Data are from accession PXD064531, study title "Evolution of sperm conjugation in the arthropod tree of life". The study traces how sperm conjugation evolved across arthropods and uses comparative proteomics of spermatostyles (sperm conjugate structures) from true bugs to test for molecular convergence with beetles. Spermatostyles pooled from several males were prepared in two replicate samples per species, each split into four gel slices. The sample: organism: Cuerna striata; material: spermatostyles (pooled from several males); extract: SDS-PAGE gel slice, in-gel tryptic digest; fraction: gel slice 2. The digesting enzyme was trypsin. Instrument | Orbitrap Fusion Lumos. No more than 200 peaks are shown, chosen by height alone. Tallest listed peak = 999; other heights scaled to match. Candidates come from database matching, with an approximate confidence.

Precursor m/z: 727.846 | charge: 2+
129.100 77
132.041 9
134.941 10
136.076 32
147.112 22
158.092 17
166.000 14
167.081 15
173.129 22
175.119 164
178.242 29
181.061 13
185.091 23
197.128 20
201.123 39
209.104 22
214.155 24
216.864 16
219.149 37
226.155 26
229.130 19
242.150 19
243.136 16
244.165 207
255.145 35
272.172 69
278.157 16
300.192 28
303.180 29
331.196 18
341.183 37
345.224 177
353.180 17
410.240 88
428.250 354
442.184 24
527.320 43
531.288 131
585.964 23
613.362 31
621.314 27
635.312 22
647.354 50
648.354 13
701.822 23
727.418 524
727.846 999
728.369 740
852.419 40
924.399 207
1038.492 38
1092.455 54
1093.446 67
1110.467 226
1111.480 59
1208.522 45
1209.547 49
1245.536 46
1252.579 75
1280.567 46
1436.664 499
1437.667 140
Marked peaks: none made
Top hit: unknown